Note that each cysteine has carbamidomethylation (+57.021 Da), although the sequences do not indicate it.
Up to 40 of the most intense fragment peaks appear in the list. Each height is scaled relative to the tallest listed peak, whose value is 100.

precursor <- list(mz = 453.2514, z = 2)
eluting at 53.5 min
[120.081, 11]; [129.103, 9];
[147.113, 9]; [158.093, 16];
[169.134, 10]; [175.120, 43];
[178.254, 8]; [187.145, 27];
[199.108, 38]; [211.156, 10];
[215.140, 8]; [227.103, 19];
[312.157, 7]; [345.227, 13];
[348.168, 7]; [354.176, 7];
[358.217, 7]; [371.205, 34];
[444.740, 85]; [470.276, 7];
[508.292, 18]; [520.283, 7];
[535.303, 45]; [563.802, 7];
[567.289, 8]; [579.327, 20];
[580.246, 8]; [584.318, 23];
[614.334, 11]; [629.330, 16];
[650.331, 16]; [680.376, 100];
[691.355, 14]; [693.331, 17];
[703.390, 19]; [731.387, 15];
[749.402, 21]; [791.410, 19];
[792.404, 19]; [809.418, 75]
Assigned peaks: {"175.120": "y1", "535.303": "y5", "650.331": "y6", "749.402": "y7", "371.205": "b3", "470.276": "b4", "584.318": "b6", "731.387": "b7", "158.093": "y1-NH3", "354.176": "b3-NH3", "567.289": "b6-NH3", "703.390": "a7", "444.740": "parent-NH3^2", "120.081": "imm. F"}
Candidates, best first: {"RVDVGGFR": 0.99}
Modified residues: none | Chemical formula: C39H64N14O11 | Mass error: +0.4 ppm | Bond coverage: 6 of 7 | Source protein: Intermediate filament protein ifc-2 (ifc-2, Q21067) | Position in protein: 541-548 | Order not shown by the fragments: none

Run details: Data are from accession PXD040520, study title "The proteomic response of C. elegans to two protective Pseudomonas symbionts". Species of origin: Caenorhabditis elegans. Digest: trypsin. MS/MS on Orbitrap Fusion Lumos, fragmentation by HCD.